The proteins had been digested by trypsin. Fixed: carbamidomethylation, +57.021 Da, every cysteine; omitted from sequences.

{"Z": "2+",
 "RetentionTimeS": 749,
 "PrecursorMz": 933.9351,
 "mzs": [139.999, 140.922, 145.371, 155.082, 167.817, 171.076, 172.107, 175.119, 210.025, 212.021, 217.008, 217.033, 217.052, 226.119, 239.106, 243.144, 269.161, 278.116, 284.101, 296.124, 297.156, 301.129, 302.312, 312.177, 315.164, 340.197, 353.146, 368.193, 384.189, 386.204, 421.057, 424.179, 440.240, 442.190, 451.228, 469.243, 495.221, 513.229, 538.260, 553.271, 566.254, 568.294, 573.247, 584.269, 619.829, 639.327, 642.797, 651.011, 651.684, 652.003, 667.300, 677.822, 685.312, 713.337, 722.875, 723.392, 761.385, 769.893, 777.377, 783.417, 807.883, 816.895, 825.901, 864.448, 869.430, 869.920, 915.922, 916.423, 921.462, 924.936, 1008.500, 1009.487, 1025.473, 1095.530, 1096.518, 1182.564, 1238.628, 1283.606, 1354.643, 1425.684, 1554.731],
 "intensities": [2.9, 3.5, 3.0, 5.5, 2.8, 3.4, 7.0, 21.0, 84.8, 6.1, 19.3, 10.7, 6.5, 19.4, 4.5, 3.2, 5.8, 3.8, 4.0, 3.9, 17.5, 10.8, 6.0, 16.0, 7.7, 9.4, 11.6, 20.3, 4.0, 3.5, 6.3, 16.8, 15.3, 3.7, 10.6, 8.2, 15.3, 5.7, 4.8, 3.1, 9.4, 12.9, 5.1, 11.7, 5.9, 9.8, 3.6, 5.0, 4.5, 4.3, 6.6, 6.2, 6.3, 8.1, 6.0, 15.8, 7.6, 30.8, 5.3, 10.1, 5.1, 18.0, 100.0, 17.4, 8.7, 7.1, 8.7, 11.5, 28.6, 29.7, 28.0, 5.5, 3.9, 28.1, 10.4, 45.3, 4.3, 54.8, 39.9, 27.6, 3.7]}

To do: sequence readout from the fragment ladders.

For precursor m/z 933.9351 and charge 2+: neutral mass 1865.856 Da.

From the C-terminus, the y series, with water plus one proton (19.018) as its origin:
y1 175.119: +156.101 = R
y2 312.177: +137.058 = H
y3 440.240: +128.063 = Q
y4 568.294: +128.054 = Q
y5 639.327: +71.033 = A
y7 864.448: +225.121 = possibly P + Q (order not shown)
y8 921.462: +57.014 = G
y9 1008.500: +87.038 = S
y10 1095.530: +87.030 = S
y11 1182.564: +87.034 = S
y12 1283.606: +101.042 = T
y13 1354.643: +71.037 = A
y14 1425.684: +71.041 = A
Beyond the last y ion, up to the whole peptide (MH+): 441.18 = residues left unassigned

Stepping through the b ions from the N-terminus, beginning from a proton (1.007):
b? 442.190: +441.183 = residues left unassigned
b? 513.229: +71.039 = A
b? 584.269: +71.040 = A
b? 685.312: +101.043 = T

Partial sequence: <441.183>AATSSSG<225.121>AQQHR.

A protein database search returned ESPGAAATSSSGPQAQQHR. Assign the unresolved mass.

441.183 Da is ESPGA, whose residues add up to 441.186.
225.121 Da is PQ, whose residues add up to 225.111.
Its calculated mass is 1865.862 Da, and the precursor gives 1865.856.

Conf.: confident
Explained peaks:
ion	m/z
y17 2+	825.901
y12	1283.606
y11	1182.564
y13	1354.643
precursor-H2O 2+	924.936
y8	921.462
y10	1095.530
y9	1008.500
y14	1425.684
y1	175.119
internal PGAAA	368.193
internal PQ	226.119
y17-H2O 2+	816.895
internal PQA	297.156
y7	864.448
b5-H2O	424.179
y2	312.177
y3	440.240
b6-H2O	495.221
y4	568.294
b7	584.269
b4-H2O	353.146
y5	639.327
b7-H2O	566.254
y18 2+	869.430
internal PGAAAT	469.243
y14 2+	713.337
internal AAAT	315.164
b8-H2O	667.300
b8	685.312
y13 2+	677.822
b6	513.229
internal PG	155.082
y16 2+	777.377
b3-H2O	296.124
b5	442.190
internal PQAQQ	553.271